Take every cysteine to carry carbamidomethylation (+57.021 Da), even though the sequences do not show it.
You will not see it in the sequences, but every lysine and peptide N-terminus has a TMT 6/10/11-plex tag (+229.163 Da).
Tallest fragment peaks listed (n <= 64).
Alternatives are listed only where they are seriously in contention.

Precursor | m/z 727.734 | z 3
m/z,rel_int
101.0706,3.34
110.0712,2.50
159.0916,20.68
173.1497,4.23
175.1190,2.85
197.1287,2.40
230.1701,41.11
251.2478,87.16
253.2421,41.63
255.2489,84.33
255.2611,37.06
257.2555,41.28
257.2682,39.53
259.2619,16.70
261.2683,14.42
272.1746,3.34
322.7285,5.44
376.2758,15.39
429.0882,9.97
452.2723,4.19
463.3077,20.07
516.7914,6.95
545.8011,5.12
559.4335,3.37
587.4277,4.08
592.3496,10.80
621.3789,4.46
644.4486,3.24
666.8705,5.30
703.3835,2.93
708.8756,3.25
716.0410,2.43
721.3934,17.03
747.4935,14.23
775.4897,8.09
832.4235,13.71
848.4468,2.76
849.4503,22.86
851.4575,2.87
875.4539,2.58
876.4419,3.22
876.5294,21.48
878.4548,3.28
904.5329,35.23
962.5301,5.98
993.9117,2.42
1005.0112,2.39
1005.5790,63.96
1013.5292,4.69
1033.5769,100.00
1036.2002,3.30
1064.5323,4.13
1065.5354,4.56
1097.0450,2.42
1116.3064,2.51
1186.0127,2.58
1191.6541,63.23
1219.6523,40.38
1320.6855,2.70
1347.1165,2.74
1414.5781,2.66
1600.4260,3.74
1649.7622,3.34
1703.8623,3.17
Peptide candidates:
* KGMEEWIQEESK	near certain, 99%
Chemical formula: C88[13C]12H160N19[15N]3O29S; Theoretical neutral mass: 2180.1756 Da; Backbone bonds with an ion: 11 of 11; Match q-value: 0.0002; From protein: Cytochrome P450 2G1-like (A0A3Q2FQG3); Residues: 155-166; Measured neutral mass: 2180.180 Da
Fragment ions:
* 1033.5769 = b5
* 1005.5790 = a5
* 1191.6541 = a6
* 230.1701 = whole tag
* 1219.6523 = b6
* 904.5329 = b4
* 849.4503 = y5
* 159.0916 = imm W
* 463.3077 = y2
* 721.3934 = y4
* 376.2758 = y1
* 747.4935 = a3
* 832.4235 = y5-NH3
* 592.3496 = y3
* 775.4897 = b3
* 962.5301 = y6
* 322.7285 = b2++
* 666.8705 = b7++
* 587.4277 = b1
* 559.4335 = a1
* 101.0706 = imm Q
* 644.4486 = b2
* 703.3835 = y4-H2O

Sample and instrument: Species of origin: Cyprinodon variegatus. Sample conditions: run type: fraction series; material: liver; sex: male; TMT mix: 5 ethinyl estradiol 100 ng/L pools and 5 solvent control (DMSO) pools; time: 7 days exposure. The digestion used trypsin. Tandem mass spectra were obtained on LTQ Orbitrap Elite.